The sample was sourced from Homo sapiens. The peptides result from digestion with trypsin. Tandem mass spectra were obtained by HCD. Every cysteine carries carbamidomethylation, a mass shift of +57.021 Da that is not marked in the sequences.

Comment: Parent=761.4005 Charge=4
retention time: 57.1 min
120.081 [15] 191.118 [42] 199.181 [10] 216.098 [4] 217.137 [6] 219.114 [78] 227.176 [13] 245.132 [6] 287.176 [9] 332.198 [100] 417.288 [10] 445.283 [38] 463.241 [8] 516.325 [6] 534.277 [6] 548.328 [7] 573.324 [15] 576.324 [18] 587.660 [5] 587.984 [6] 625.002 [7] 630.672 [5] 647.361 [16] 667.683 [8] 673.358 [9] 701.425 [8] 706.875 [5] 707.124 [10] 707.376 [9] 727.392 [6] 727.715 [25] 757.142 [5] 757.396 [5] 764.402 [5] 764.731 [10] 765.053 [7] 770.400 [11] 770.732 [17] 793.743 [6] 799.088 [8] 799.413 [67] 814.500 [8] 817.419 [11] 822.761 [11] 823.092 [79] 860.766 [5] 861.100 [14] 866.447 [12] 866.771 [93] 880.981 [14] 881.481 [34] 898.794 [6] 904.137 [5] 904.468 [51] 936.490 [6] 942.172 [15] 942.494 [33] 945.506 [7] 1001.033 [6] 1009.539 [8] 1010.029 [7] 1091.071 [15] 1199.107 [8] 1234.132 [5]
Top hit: AFLLMASQYQQPHEN[Deamidated]DVAALLKPISEK (prob. 0.50) or AFLLMASQYQQ[Deamidated]PHENDVAALLKPISEK (prob. 0.40) or AFLLMASQYQ[Deamidated]QPHENDVAALLKPISEK (prob. 0.05)
Marked peaks, assuming the first: 120.081 imm F, 191.118 a2, 199.181 internal LL-CO, 216.098 internal SQ, 217.137 internal LM-CO, 219.114 b2, 227.176 internal LL, 245.132 internal LM, 332.198 b3, 417.288 a4, 445.283 b4, 548.328 a5, 573.324 y5, 576.324 b5, 587.984 y16 3+, 630.672 y17 3+, 647.361 b6, 673.358 y18 3+, 701.425 y6, 706.875 y25 4+, 707.124 y25 4+ 13C, 707.376 y25 4+ 13C2, 727.715 y19 3+, 757.142 prec-NH3 4+, 757.396 prec-NH3 4+ 13C, 770.400 y20 3+, 770.732 y20 3+ 13C, 799.413 y21 3+, 814.500 y7, 823.092 y22 3+, 866.771 y23 3+, 881.481 y16 2+, 904.468 y24 3+, 936.490 y17-H2O 2+, 942.172 y25 3+, 945.506 y17 2+, 1001.033 y18-NH3 2+, 1009.539 y18 2+, 1091.071 y19 2+, 1234.132 y22 2+